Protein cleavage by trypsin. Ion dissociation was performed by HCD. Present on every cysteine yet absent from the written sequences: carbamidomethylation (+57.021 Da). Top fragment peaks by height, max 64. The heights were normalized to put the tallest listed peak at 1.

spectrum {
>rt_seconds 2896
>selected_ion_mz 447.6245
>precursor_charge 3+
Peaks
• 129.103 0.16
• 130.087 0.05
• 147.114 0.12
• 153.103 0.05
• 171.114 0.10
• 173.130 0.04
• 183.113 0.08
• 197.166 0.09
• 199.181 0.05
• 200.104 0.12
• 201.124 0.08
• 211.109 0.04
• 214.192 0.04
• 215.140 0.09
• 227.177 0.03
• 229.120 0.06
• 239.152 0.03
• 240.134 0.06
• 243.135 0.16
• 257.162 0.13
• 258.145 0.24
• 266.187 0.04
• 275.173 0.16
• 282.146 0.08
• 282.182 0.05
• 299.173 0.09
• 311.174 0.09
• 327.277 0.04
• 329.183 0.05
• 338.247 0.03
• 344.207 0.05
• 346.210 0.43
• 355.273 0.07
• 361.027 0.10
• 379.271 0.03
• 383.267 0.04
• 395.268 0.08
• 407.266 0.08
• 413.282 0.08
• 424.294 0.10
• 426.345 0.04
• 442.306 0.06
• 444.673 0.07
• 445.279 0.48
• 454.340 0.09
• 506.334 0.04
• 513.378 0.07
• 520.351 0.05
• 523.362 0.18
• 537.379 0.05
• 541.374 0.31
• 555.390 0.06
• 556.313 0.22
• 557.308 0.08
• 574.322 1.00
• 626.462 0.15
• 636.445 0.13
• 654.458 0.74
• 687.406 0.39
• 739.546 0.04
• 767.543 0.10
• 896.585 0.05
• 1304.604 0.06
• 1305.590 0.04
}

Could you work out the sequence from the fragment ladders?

The neutral mass is 1339.852 Da for the 3+ precursor at m/z 447.6245.

Reading the y ions from the C-terminus, with water plus a proton (19.018) as the start:
y1 147.114: +128.096 = K
y2 275.173: +128.059 = Q
y3 346.210: +71.037 = A
y4 445.279: +99.069 = V
y5 574.322: +129.043 = E
y6 687.406: +113.084 = L/I
Beyond the last y ion, up to the whole peptide (MH+): 653.45 = residues left unassigned

Take a proton (1.007) as the start and read the b series from the N-terminus:
b ion 355.273: +354.266 = residues left unassigned
b ion 454.340: +99.067 = V
b ion 541.374: +87.034 = S
b ion 654.458: +113.084 = L/I
b ion 767.543: +113.085 = L/I
b ion 896.585: +129.042 = E

Result: {354.266}VSLLEVAQK, incomplete where a mass is shown. I and L are not distinguished.

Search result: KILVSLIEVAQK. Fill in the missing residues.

Gap 354.266 -> KIL (354.263)
Peptide mass: 1339.844 Da (calculated).

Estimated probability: 0.99
Assigned peaks: 129.103 is y1-H2O, 130.087 is y1-NH3, 147.114 is y1, 171.114 is int VA, 173.130 is int SL-CO, 183.113 is int SL-H2O, 199.181 is int IL-CO, 200.104 is int AQ, 201.124 is int SL, 211.109 is int EV-H2O, 214.192 is a2, 215.140 is int IE-CO, 227.177 is int IL, 229.120 is int EV, 243.135 is int IE, 257.162 is y2-H2O, 258.145 is y2-NH3, 275.173 is y2, 299.173 is int VAQ, 327.277 is a3, 329.183 is y3-NH3, 338.247 is b3-NH3, 344.207 is y6++, 346.210 is y3, 355.273 is b3, 426.345 is a4, 445.279 is y4, 454.340 is b4, 513.378 is a5, 523.362 is b5-H2O, 541.374 is b5, 556.313 is y5-H2O, 574.322 is y5, 626.462 is a6, 636.445 is b6-H2O, 654.458 is b6, 687.406 is y6, 739.546 is a7, 767.543 is b7, 896.585 is b8